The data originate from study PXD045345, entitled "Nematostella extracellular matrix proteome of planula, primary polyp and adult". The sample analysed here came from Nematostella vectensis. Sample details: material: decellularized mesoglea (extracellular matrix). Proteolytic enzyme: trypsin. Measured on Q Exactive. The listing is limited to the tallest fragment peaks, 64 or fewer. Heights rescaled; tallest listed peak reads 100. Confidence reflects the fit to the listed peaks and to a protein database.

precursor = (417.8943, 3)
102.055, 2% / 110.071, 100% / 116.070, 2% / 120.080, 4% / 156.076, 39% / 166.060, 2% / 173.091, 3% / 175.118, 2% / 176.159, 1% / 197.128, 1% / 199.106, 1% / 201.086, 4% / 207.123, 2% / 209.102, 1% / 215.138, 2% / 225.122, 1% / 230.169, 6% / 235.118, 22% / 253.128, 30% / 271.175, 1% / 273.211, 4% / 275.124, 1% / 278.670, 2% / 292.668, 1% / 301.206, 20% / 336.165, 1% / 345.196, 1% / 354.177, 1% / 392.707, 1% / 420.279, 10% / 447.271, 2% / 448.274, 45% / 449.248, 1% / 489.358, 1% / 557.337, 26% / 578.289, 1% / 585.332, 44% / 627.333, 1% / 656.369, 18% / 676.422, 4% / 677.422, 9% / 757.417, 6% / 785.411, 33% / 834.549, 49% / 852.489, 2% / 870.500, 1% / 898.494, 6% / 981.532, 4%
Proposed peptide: (tmt)-AFHAELTPH
Estimated probability: 0.99
Elemental formula: C55[13C]4H87N14[15N]O15; Calculated monoisotopic mass: 1250.6611 Da; Mass error: +0.0 ppm; Backbone bonds with an ion: 8 of 8; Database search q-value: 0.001; Precursor neutral mass: 1250.661 Da
Identified fragments: 102.055 [immonium E] | 110.071 [immonium H] | 120.080 [immonium F] | 156.076 [y1] | 173.091 [internal AE-CO] | 197.128 [internal LT-H2O] | 199.106 [internal TP] | 201.086 [internal AE] | 209.102 [internal HA] | 215.138 [internal LT] | 230.169 [tag ion] | 235.118 [y2-H2O] | 253.128 [y2] | 273.211 [a1] | 301.206 [b1] | 336.165 [y3-H2O] | 354.177 [y3] | 420.279 [a2] | 448.274 [b2] | 449.248 [y4-H2O] | 557.337 [a3] | 578.289 [y5-H2O] | 585.332 [b3] | 656.369 [b4] | 757.417 [a5] | 785.411 [b5] | 870.500 [a6] | 898.494 [b6] | 981.532 [b7-H2O]